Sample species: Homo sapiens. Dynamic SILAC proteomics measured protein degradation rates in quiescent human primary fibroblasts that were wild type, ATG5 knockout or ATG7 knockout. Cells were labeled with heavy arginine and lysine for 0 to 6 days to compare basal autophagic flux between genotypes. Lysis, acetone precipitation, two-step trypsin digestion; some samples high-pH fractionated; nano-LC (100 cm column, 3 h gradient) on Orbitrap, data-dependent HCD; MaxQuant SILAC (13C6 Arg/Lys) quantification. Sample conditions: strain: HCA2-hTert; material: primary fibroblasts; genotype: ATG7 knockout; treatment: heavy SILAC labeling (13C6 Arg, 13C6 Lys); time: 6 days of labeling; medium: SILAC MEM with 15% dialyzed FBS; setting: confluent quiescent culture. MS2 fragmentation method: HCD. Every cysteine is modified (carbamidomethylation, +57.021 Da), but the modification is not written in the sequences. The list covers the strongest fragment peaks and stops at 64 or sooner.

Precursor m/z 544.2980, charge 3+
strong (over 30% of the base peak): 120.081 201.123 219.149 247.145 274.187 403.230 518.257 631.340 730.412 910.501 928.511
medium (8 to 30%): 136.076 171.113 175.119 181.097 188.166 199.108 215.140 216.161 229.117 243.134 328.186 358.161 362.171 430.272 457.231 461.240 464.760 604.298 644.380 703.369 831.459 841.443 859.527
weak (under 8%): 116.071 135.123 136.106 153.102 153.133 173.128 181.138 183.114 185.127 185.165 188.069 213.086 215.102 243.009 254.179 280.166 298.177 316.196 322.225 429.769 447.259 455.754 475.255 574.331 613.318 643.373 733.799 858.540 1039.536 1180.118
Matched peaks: {"y1": 175.119, "y2": 274.187, "y3": 403.230, "y4": 518.257, "y5": 631.340, "y6": 730.412, "y7": 831.459, "y8": 928.511, "y8++": 464.760, "b2": 247.145, "b4": 461.240, "b6": 703.369, "y8-H2O": 910.501, "y8-H2O++": 455.754, "y9-H2O": 1039.536, "a2": 219.149, "PT-CO internal": 171.113, "TV-CO internal": 173.128, "PT-H2O internal": 181.097, "TV-H2O internal": 183.114, "PT internal": 199.108, "TV internal": 201.123, "VD internal": 215.102, "LE-CO internal": 215.140, "DL internal": 229.117, "LE internal": 243.134, "PTV-H2O internal": 280.166, "PTV internal": 298.177, "VDL internal": 328.186, "DLE internal": 358.161, "FVD internal": 362.171, "VDLE internal": 457.231, "FVDL internal": 475.255, "immonium F": 120.081}
Match: VFVDLEPTVIDEVR
Match confidence: firm, 99%
Alternatives: nothing close
Modified residues: none; Chemical formula: C74H119N17O24; Theoretical neutral mass: 1629.8614 Da; Share of listed intensity explained: 81%; Bond coverage: 10 of 13; Neutral mass: 1629.872 Da; Order not shown by the fragments: V1-F2, V3-D4, L5-E6